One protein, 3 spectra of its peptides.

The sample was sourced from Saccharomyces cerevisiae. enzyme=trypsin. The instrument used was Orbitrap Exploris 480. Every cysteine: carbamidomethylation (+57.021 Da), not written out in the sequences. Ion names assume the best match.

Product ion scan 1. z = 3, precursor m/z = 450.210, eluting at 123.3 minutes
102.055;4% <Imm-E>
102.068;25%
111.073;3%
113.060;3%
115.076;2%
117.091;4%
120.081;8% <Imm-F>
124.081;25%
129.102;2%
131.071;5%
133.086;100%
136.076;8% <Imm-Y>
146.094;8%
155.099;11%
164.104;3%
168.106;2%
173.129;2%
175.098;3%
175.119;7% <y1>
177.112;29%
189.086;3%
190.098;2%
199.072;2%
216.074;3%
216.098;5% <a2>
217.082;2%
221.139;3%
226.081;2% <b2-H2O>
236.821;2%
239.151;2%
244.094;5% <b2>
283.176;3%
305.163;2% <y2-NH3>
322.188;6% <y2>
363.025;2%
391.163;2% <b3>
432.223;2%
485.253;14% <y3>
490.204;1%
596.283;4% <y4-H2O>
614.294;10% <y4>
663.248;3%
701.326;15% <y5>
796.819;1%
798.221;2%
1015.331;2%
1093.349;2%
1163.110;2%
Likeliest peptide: NEFGSLSEYFR
Conf.: 99%

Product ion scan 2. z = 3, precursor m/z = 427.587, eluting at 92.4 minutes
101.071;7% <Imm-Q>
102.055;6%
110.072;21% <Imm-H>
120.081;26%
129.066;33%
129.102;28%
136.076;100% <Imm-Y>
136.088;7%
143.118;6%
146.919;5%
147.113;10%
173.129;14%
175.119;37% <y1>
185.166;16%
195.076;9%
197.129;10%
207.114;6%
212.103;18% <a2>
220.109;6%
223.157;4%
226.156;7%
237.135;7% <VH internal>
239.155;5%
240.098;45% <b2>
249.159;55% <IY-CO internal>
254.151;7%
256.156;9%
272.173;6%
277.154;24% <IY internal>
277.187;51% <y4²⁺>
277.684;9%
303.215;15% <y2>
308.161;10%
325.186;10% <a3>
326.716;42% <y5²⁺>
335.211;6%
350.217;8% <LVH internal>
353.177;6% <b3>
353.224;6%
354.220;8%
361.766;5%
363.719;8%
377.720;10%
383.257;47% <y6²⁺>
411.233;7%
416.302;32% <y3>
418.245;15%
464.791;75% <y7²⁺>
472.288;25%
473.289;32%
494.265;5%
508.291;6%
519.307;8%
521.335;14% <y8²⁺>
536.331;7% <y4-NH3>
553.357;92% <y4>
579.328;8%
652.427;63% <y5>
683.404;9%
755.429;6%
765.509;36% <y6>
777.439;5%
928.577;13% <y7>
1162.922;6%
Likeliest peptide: (pyro)-QQIYLVHLKR
Conf.: 99%

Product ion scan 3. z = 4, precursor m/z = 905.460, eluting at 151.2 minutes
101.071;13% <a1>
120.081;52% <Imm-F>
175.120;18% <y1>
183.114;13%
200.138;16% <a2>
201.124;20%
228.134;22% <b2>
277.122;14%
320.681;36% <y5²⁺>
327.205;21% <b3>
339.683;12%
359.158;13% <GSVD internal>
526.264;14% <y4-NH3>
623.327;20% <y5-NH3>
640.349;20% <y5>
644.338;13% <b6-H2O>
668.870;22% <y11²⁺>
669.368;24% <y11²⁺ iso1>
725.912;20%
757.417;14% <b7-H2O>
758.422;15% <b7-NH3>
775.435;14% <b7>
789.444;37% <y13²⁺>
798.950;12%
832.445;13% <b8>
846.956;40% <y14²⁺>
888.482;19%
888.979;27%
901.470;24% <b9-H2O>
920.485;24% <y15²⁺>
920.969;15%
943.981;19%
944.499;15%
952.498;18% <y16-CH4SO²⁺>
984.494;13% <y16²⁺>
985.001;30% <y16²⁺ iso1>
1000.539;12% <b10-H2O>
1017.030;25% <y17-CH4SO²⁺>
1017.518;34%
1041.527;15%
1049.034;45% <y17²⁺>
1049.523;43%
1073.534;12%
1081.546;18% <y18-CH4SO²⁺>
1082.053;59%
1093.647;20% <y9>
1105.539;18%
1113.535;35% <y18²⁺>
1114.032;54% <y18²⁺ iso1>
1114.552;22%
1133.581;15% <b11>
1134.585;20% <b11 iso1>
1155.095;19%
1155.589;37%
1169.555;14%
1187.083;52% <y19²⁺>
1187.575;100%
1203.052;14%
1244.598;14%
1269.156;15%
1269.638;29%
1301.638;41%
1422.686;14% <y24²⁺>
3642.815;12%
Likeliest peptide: QVVSFTIGSVDIFEEQM(ox)DQIQDLLNIPPRDR
Conf.: 99%

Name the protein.
Mitochondrial inner membrane m-AAA protease component YTA10 (AFG3, P39925).

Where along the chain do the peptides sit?
NEFGSLSEYFR (102-112), QVVSFTIGSVDIFEEQMDQIQDLLNIPPRDR (183-213), QQIYLVHLKR (466-475).

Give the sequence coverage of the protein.
7% (52 of 761 residues).